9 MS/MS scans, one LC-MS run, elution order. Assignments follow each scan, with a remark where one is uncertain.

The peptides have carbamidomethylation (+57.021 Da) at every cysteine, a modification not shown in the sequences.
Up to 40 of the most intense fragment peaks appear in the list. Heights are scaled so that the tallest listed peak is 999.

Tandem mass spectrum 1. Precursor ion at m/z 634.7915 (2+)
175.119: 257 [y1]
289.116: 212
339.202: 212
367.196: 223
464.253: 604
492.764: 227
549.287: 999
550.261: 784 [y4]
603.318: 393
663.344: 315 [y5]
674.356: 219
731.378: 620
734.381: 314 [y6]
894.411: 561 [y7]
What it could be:
1. SGTQCALPYDR as its M+1 isotope, probability 99%
Bond coverage: 5 of 10
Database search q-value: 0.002
Precursor neutral mass: 1267.568 Da (M+1 peak)

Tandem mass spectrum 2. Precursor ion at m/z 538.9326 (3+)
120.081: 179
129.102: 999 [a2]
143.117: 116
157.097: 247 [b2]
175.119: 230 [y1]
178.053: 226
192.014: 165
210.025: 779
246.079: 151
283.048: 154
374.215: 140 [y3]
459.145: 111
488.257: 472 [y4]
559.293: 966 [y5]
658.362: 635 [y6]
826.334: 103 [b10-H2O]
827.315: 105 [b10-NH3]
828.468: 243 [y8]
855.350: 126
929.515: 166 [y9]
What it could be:
1. GVGN[+0.9840]GNDATGLVANAQR, probability 75%
2. GVGNGN[+0.9840]DATGLVANAQR, probability 15%
Precursor neutral mass: 1613.776 Da

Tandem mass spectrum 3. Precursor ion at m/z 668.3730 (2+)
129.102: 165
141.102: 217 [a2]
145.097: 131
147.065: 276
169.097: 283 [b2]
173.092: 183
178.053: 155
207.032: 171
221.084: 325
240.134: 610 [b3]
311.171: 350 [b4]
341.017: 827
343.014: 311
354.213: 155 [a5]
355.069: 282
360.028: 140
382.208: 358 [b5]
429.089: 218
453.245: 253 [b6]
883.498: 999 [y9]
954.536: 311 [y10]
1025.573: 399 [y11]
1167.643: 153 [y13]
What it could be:
1. PAAAAAPVVVAAGDR, probability 90%
Bond coverage: 5 of 14
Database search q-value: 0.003
Precursor neutral mass: 1334.731 Da

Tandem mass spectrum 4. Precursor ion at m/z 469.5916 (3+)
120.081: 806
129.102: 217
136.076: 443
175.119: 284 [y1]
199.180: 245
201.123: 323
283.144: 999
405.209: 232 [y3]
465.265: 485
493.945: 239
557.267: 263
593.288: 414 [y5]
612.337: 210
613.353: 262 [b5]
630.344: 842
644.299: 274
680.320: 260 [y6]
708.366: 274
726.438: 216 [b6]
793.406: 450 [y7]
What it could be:
1. KLLEELSSTTER as its M+1 isotope, probability 90%
Bond coverage: 5 of 11
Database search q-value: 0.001
Precursor neutral mass: 1405.753 Da (M+1 peak)

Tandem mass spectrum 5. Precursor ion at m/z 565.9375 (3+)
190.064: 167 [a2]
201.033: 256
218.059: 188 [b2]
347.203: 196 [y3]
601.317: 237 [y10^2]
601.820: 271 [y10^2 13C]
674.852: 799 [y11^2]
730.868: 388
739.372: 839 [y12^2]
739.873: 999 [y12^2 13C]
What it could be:
1. GCEFNVRDQIEATR as its M+1 isotope, probability 90%
Bond coverage: 4 of 13
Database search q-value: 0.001
Precursor neutral mass: 1694.791 Da (M+1 peak)

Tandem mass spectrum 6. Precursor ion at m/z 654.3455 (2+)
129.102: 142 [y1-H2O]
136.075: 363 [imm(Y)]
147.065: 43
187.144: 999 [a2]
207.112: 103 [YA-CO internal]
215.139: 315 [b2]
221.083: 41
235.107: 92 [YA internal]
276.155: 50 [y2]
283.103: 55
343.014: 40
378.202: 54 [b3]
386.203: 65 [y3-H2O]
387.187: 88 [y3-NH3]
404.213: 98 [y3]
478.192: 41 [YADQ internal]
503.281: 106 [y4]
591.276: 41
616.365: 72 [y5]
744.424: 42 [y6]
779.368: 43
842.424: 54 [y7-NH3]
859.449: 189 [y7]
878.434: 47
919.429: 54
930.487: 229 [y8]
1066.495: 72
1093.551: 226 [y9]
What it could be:
1. TLYADQLVQQ[+0.9840]K, probability 98%
Bond coverage: 8 of 10
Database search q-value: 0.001
Precursor neutral mass: 1306.676 Da

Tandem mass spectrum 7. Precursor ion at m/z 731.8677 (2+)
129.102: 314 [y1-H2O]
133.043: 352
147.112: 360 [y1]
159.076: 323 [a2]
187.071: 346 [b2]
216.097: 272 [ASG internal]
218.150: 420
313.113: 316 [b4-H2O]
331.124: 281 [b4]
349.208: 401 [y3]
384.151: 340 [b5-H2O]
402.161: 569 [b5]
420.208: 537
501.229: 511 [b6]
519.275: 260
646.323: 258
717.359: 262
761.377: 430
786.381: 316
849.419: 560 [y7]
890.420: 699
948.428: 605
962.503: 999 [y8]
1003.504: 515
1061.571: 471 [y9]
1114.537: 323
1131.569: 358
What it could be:
1. DASGAVIEEQ[+0.9840]ITTK, probability 90%
Bond coverage: 7 of 13
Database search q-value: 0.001
Precursor neutral mass: 1461.721 Da

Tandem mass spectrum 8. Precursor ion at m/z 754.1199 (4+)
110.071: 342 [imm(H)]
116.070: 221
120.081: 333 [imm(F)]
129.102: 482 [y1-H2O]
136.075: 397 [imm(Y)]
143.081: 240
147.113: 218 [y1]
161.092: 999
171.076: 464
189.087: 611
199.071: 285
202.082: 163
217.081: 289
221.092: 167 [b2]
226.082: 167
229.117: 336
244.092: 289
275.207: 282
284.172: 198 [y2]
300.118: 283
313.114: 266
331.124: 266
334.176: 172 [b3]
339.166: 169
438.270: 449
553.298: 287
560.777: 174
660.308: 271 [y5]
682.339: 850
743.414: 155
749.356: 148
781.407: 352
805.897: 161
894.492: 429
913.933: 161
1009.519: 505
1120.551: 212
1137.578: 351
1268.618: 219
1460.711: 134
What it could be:
1. YGIINGHVETVHSFTNDQNLIDNFHK as its M+1 isotope, probability 55%
Precursor neutral mass: 3012.450 Da (M+1 peak)

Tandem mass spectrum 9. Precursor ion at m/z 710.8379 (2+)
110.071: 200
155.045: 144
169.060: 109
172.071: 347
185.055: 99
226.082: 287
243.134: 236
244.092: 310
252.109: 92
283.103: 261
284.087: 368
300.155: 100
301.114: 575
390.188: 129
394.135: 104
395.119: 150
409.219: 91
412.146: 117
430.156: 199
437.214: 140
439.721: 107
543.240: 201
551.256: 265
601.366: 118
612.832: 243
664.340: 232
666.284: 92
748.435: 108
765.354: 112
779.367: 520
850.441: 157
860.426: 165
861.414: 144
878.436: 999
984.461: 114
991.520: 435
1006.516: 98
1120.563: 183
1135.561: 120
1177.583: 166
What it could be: unidentified
Precursor neutral mass: 1419.661 Da

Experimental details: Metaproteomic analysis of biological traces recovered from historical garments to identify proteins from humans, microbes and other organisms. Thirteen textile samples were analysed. The protease used was trypsin. The instrument was Orbitrap Astral.